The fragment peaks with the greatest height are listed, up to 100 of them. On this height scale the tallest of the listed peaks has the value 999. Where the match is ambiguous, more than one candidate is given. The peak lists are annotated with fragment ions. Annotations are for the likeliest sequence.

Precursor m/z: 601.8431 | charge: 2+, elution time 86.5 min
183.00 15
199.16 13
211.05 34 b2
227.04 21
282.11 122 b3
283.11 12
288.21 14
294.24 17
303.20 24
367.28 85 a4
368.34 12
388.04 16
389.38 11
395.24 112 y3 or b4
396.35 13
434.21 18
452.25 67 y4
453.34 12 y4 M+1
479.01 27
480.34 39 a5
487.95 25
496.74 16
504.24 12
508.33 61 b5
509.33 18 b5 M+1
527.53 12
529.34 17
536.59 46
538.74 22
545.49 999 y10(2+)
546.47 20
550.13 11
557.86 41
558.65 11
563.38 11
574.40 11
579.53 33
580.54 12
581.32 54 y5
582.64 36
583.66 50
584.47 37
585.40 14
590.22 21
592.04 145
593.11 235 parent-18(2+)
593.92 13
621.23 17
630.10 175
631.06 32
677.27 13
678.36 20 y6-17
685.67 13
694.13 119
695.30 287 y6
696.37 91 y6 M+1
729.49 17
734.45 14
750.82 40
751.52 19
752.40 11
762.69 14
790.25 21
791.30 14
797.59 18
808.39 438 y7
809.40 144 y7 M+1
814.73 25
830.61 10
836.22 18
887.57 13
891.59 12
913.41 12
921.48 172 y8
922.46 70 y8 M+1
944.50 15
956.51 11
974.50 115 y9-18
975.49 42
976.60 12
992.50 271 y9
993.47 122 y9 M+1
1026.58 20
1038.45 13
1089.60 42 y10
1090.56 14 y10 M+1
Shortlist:
- LPALLNEGTFK (prob. 99%)
PTMs: none
Theoretical neutral mass: 1201.6707 Da
Precursor error: +0.8 ppm
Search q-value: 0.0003

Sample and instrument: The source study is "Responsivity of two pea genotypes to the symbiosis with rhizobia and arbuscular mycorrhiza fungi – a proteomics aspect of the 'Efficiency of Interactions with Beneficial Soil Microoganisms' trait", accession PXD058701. Sample species: Lathyrus oleraceus. The study compares root proteome responses of a highly symbiotically responsive pea genotype (k-8274) and a low-responsive genotype (k-3358) grown in non-sterile soil. Plants were left uninoculated, given mineral nitrogen, inoculated with rhizobia, or co-inoculated with rhizobia and arbuscular mycorrhizal fungi, and roots were harvested after four weeks. This deposit holds only a subset of runs (control and rhizobia plus AMF). Recorded for this sample: strain: k-3358 (low responsive); material: root; treatment: non-inoculated control; time: 4 weeks growth; medium: non-sterile soil. Proteins were digested with trypsin. Instrument: LTQ Orbitrap (fragmentation by CID). Fragments were measured at unit resolution, so match them within 0.5 m/z.